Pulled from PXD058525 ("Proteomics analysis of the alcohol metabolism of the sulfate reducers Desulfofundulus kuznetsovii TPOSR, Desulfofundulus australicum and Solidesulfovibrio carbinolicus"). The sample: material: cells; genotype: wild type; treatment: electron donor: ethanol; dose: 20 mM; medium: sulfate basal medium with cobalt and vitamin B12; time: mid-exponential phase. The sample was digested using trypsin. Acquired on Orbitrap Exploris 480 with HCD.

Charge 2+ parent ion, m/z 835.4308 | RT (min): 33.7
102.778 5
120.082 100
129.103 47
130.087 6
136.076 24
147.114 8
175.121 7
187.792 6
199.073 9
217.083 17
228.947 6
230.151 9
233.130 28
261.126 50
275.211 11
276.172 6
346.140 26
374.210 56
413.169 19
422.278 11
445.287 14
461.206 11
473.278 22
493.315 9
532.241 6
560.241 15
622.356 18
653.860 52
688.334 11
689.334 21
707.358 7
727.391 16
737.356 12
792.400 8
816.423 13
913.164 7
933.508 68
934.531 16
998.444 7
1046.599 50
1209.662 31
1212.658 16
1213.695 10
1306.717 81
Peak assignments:
- 147.114: y1+
- 275.211: y2+
- 422.278: y3+
- 493.315: y4+
- 622.356: y5+
- 933.508: y8+
- 1046.599: y9+
- 1209.662: y10+
- 1306.717: y11+
- 653.860: y11++
- 727.391: y12++
- 217.083: b2+
- 461.206: b4+
- 737.356: b6+
- 129.103: y1-H2O+
- 130.087: y1-NH3+
- 816.423: y7-H2O+
- 199.073: b2-H2O+
- 346.140: b3-H2O+
- 233.130: int PY-CO
- 261.126: int PY
- 276.172: int FK
- 374.210: int PYL
- 413.169: int PDEA
- 473.278: int PYLV
- 560.241: int PDEAF
- 688.334: int PDEAFK
- 120.082: immonium F
- 136.076: immonium Y
Ranking:
1. DTFPYLVPDEAFKK	0.99
PTMs: none; Elemental formula: C80H116N16O23; Error: +4.3 ppm; Explained intensity: 85%; Bonds covered: 10 of 13; Source protein: [FeFe] hydrogenase H-cluster radical SAM maturase HydG (C3Y92_05405, A0A4P6HZ97); Protein positions: 288-301; Specificity: one end was not made by the enzyme